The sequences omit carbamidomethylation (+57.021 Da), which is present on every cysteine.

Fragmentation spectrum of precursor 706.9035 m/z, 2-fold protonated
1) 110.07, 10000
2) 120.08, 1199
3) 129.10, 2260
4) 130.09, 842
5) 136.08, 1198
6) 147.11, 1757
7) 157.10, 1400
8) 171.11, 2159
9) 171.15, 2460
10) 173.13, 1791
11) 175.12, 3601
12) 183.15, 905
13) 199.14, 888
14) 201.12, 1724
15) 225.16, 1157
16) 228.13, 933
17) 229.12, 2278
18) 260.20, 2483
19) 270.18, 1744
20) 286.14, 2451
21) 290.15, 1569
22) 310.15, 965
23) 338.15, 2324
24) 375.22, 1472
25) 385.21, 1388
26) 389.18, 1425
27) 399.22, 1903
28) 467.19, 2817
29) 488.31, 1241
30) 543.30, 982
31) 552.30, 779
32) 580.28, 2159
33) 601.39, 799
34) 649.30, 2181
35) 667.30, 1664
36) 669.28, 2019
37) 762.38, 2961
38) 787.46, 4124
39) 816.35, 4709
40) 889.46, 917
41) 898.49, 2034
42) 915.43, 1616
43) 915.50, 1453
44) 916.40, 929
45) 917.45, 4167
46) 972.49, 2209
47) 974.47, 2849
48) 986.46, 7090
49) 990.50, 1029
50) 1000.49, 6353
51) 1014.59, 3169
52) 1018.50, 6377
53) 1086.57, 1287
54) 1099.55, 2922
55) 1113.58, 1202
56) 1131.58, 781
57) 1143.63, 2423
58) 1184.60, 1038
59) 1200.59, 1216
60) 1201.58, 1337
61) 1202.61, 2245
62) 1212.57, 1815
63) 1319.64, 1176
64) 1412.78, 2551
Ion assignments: y1 +K 147.11, y2 +L 260.20, y3 +D 375.22, y4 +L 488.31, y5 +I 601.39, y7 +GE 787.46, y9 +VQ 1014.59, y10 +E 1143.63, b2 +IG 171.11, b3 +V 270.18, b4 +E 399.22, y1-H2O 129.10, y1-NH3 130.09, y8-NH3 898.49
Best candidate: IGVEVQGEILDLK
Chance of being right: 99%
Mods: none
Chemical formula: C63H109N15O21
Monoisotopic mass: 1411.7922 Da
Error: +0.1 ppm
Bonds covered: 9 of 12
Protein's organism: Sordaria macrospora
Observed mass: 1411.792 Da
Residues the ladder does not order: I1-G2, V5-Q6, G7-E8

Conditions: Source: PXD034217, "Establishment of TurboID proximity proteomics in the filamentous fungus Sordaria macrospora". Sample species: Sordaria macrospora. Sample details: material: mycelium; medium: Sordaria Westergaard's medium with 50 nM biotin and 40 mg/L arginine; time: 4 days growth; treatment: biotin boost 10 µM, 30 min; extract: biotin affinity purification (Strep-Tactin). The peptides come from proteins digested with trypsin. Tandem mass spectra were obtained on Q Exactive HF. Fragment m/z values are singly charged equivalents where a charge could be assigned, and as recorded otherwise.